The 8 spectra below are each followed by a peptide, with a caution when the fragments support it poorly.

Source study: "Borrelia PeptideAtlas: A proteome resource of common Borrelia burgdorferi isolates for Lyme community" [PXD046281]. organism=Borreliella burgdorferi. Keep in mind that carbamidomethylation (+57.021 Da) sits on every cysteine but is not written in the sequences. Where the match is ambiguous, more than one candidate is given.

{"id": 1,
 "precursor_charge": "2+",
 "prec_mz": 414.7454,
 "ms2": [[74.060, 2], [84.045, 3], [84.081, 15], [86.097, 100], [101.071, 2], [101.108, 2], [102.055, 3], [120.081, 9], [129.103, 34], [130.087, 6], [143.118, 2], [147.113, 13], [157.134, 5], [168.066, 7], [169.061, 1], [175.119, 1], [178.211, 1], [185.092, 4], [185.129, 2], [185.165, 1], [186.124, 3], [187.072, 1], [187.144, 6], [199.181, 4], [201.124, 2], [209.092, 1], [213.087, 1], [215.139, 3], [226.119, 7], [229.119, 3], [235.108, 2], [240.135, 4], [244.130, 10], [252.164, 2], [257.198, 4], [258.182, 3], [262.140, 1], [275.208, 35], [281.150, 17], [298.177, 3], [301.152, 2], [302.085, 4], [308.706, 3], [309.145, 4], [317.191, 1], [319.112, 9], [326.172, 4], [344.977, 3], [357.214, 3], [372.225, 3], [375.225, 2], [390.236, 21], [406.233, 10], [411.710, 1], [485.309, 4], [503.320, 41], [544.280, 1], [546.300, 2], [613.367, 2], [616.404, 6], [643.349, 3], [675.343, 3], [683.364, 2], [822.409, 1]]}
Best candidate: LDPIN(deam)KK
Chance of being right: 99%
Also possible: none close
Peaks accounted for:
  147.11 y1
  275.21 y2
  390.24 y3
  503.32 y4
  252.16 y4++
  229.12 b2
  326.17 b3
  129.10 y1-H2O
  130.09 y1-NH3
  257.20 y2-H2O
  258.18 y2-NH3
  372.23 y3-H2O
  485.31 y4-H2O
  201.12 a2
  298.18 a3
  406.23 p-NH3++
  185.09 int DP-CO
  213.09 int DP
  244.13 int N(deam)K
  357.21 int IN(deam)K
  84.08 K-NH3 immonium
  86.10 L/I immonium
  101.11 K immonium

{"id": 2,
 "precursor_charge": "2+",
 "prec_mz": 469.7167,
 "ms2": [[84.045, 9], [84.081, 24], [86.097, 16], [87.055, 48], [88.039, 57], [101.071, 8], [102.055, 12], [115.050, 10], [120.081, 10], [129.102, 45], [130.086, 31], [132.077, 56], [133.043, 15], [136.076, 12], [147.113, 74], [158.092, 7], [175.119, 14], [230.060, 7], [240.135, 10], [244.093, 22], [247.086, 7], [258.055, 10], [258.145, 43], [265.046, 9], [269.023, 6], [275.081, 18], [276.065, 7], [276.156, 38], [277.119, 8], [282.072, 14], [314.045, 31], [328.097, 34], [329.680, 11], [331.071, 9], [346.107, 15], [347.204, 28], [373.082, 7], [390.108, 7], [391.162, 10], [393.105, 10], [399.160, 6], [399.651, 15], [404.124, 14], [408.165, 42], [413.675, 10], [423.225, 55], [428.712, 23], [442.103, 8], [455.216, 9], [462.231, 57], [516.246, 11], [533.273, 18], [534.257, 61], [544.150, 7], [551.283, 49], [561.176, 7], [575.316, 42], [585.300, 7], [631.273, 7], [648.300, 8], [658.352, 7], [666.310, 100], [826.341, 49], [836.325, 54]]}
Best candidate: no reliable match

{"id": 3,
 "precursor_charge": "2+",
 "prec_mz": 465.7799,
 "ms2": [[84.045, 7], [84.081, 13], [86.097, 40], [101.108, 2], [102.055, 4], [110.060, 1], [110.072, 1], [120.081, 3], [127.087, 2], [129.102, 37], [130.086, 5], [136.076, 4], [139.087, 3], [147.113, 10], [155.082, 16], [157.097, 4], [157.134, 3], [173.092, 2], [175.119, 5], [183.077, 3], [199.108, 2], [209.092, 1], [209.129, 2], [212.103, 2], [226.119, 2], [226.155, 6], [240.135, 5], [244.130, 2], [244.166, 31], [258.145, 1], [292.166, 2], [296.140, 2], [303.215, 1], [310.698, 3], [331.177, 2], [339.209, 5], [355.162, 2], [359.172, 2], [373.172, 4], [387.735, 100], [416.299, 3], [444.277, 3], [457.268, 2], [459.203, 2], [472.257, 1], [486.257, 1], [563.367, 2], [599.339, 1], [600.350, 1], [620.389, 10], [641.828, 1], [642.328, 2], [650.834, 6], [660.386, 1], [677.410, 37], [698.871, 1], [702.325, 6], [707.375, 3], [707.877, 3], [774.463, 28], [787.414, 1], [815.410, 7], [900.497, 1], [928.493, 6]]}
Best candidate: (ac)-IPGGFIKR isolated at M+1
Chance of being right: 90%
Also possible: none close
Peaks accounted for:
  175.12 y1
  303.22 y2
  416.30 y3
  563.37 y4
  620.39 y5
  310.70 y5++
  677.41 y6
  339.21 y6++
  774.46 y7
  387.74 y7++
  660.39 y6-NH3
  292.17 b3-H2O
  127.09 int PG-CO
  155.08 int PG
  212.10 int PGG
  359.17 int PGGF
  472.26 int PGGFI
  600.35 int PGGFIK
  84.08 K-NH3 immonium
  86.10 L/I immonium
  101.11 K immonium
  120.08 F immonium

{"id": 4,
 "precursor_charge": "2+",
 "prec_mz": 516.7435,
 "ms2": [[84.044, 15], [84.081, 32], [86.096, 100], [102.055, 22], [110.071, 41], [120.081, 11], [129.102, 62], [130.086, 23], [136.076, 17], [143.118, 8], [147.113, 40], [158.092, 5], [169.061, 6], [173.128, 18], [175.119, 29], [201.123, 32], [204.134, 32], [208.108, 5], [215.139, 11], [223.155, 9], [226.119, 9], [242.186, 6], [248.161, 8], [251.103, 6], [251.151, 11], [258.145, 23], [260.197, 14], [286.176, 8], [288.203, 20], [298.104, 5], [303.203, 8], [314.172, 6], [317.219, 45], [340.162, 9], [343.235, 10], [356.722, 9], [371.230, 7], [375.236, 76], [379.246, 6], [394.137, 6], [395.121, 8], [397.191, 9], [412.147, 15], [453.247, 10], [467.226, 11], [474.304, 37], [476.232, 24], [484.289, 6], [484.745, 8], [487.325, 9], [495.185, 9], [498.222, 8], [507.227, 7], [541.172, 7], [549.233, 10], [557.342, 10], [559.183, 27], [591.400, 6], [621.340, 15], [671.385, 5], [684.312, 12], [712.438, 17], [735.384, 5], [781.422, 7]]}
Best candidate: (pyro)-QGENM(ox)VSIR
Chance of being right: 99%
Also possible: none close
Peaks accounted for:
  175.12 y1
  288.20 y2
  375.24 y3
  474.30 y4
  621.34 y5
  735.38 y6
  169.06 b2
  298.10 b3
  412.15 b4
  559.18 b5
  158.09 y1-NH3
  557.34 y5-CH4SO
  671.39 y6-CH4SO
  394.14 b4-H2O
  395.12 b4-NH3
  495.19 b5-CH4SO
  541.17 b5-H2O
  84.04 a1
  484.75 p-CH4SO++
  86.10 L/I immonium
  102.06 E immonium

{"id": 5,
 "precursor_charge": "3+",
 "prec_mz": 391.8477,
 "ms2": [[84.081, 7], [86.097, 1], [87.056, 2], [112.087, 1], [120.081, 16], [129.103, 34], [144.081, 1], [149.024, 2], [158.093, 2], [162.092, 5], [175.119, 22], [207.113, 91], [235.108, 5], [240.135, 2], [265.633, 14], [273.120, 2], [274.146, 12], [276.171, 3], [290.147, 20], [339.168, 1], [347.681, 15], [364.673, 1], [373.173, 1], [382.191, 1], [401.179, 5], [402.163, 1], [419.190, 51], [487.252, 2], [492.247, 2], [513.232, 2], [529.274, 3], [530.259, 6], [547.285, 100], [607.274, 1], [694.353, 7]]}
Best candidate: no reliable match

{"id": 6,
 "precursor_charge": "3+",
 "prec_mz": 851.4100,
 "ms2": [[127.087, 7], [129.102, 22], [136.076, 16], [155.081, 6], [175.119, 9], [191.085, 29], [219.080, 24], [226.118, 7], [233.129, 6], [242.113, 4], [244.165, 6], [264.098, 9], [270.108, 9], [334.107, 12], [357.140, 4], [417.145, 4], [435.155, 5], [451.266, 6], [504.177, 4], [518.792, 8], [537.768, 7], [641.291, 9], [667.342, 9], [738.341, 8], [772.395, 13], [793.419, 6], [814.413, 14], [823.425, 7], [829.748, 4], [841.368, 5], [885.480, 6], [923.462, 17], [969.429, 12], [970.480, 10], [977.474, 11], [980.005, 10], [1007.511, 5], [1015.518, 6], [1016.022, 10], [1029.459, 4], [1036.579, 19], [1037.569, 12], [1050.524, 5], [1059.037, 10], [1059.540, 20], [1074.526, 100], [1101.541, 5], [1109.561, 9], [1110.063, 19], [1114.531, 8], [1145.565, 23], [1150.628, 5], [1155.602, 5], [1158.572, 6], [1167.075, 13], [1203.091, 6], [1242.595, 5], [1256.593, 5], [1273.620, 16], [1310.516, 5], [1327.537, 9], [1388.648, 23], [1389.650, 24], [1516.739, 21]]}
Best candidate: M(ox)ADTSAISNKKDQAPYFSEYIR isolated at M+1
Chance of being right: 99%
Also possible: none close
Peaks accounted for:
  175.12 y1
  451.27 y3
  667.34 y5
  814.41 y6
  977.47 y7
  1074.53 y8
  537.77 y8++
  1145.57 y9
  1273.62 y10
  1388.65 y11
  1516.74 y12
  923.46 y15++
  980.01 y16++
  1015.52 y17++
  1059.04 y18++
  1109.56 y19++
  1167.08 y20++
  219.08 b2
  334.11 b3
  435.16 b4
  1256.59 y10-NH3
  1050.52 y18-NH3++
  1158.57 y20-NH3++
  155.08 b2-CH4SO
  270.11 b3-CH4SO
  417.15 b4-H2O
  504.18 b5-H2O
  191.09 a2
  829.75 p-CH4SO+++
  136.08 Y immonium
  1016.02 y17++ iso1
  1059.54 y18++ iso1
  1110.06 y19++ iso1
  1389.65 y11 iso1

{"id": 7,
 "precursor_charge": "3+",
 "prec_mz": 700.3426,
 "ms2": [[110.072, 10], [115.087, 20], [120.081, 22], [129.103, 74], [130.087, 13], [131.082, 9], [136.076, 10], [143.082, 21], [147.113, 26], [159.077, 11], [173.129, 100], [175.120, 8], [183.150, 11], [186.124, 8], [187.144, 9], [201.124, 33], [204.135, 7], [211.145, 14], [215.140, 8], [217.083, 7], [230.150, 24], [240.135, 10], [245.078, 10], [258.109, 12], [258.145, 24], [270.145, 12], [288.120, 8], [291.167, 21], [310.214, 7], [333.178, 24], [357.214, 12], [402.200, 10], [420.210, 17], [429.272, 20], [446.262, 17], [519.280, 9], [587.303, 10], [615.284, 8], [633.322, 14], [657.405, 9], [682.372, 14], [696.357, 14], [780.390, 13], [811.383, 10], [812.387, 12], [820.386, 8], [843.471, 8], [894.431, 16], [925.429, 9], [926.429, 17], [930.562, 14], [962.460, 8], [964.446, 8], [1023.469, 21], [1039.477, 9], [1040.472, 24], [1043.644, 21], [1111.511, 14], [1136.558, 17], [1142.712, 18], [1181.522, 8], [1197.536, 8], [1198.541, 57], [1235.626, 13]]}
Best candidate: AADENSFKVIENFNVESGK isolated at M+1
Chance of being right: 90%
Also possible: none close
Peaks accounted for:
  147.11 y1
  204.14 y2
  291.17 y3
  420.21 y4
  519.28 y5
  633.32 y6
  780.39 y7
  894.43 y8
  1023.47 y9
  1136.56 y10
  1235.63 y11
  682.37 y12++
  143.08 b2
  258.11 b3
  962.46 b9
  129.10 y1-H2O
  130.09 y1-NH3
  186.12 y2-H2O
  402.20 y4-H2O
  115.09 a2
  120.08 F immonium

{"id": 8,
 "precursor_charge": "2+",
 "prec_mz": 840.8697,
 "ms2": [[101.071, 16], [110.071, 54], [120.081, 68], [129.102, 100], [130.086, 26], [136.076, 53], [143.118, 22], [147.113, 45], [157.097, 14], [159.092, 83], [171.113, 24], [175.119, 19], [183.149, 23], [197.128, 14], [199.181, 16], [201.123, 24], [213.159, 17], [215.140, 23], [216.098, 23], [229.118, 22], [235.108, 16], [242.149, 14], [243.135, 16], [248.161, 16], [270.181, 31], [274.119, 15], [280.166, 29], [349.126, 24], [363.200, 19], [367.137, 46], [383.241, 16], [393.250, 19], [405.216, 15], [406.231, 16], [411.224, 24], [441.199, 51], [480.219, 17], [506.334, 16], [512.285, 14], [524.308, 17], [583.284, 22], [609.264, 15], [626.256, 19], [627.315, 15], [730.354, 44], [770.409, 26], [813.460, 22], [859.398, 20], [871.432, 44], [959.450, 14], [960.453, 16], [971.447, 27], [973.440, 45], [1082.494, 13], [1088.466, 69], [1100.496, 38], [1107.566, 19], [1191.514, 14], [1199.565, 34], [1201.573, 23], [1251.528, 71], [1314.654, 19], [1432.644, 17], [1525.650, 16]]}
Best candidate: (ac)-LSWYDNEFGYSTR isolated at M+1
Chance of being right: 99%
Also possible: none close
Peaks accounted for:
  175.12 y1
  363.20 y3
  583.28 y5
  730.35 y6
  859.40 y7
  973.44 y8
  1088.47 y9
  1251.53 y10
  243.14 b2
  215.14 a2
  120.08 F immonium
  136.08 Y immonium
  159.09 W immonium